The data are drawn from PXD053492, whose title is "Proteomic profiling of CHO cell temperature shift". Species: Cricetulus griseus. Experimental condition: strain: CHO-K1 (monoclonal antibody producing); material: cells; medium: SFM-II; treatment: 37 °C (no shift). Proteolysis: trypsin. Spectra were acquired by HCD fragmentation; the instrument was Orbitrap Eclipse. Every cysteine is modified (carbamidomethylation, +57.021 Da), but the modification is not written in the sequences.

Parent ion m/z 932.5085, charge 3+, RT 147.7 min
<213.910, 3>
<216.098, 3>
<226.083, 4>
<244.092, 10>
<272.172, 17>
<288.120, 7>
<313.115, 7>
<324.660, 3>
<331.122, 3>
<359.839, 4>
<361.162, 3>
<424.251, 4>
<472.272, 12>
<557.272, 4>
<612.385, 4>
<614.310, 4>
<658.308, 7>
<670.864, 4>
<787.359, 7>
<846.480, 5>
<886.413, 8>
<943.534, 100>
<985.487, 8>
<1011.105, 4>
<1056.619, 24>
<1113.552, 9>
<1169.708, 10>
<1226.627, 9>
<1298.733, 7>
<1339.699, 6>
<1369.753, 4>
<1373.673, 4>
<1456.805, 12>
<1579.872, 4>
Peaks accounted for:
272.172 y2
612.385 y5
846.480 y7
943.534 y8
472.272 y8(2+)
1056.619 y9
1169.708 y10
1298.733 y11
1456.805 y13
244.092 b2
331.122 b3
658.308 b6
787.359 b7
886.413 b8
985.487 b9
1113.552 b10
1226.627 b11
1339.699 b12
226.083 b2-H2O
313.115 b3-H2O
216.098 a2
288.120 int. SAE
Leading candidate: NESIDVEVVQLISAEILPYANLIPR
Probability: 0.99
Next best: nothing close
PTMs: none | Chemical formula: C126H207N31O40 | Monoisotopic mass: 2794.5117 Da | Precursor error: -2.9 ppm | Matched intensity: 86% | Bond coverage: 16 of 24 | Neutral mass: 2794.504 Da | Stretches of unproven order: N1-E2, I4-V6, S13-A14, Y19-A20, N21-I23, P24-R25